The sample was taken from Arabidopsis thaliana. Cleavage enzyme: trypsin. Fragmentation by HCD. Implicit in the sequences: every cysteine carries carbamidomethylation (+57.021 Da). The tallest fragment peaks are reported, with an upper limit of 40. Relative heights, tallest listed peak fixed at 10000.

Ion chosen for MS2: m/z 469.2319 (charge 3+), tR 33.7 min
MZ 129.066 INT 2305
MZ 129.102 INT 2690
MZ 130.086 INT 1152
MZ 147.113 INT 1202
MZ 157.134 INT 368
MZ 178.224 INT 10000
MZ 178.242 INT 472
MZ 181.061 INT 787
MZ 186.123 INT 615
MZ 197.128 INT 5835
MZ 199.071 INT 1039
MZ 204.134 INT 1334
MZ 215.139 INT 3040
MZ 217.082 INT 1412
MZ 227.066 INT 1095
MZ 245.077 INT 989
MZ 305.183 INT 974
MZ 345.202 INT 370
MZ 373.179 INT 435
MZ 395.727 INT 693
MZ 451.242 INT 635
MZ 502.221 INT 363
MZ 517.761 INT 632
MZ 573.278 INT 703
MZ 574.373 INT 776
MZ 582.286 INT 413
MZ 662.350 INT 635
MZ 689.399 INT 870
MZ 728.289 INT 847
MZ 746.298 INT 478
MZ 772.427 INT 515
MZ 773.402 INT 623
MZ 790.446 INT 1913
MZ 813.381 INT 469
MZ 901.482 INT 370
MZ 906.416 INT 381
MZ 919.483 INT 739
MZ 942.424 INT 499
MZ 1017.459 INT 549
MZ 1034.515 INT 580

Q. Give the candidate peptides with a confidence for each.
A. EIEDETDRITGK (0.99)

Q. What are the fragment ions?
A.
215.139 a2
129.102 y1-H2O
790.446 y7
204.134 y2
147.113 y1
130.086 y1-NH3
305.183 y3
689.399 y6
574.373 y5
919.483 y8
573.278 y10-H2O++
395.727 y7++
451.242 y8-H2O++
517.761 y9++
186.123 y2-H2O
1034.515 y9
772.427 y7-H2O
582.286 y10++
901.482 y8-H2O
345.202 y6++

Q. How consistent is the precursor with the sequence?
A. Using the theoretical m/z of 469.2317, one obtains an error of +0.4 ppm.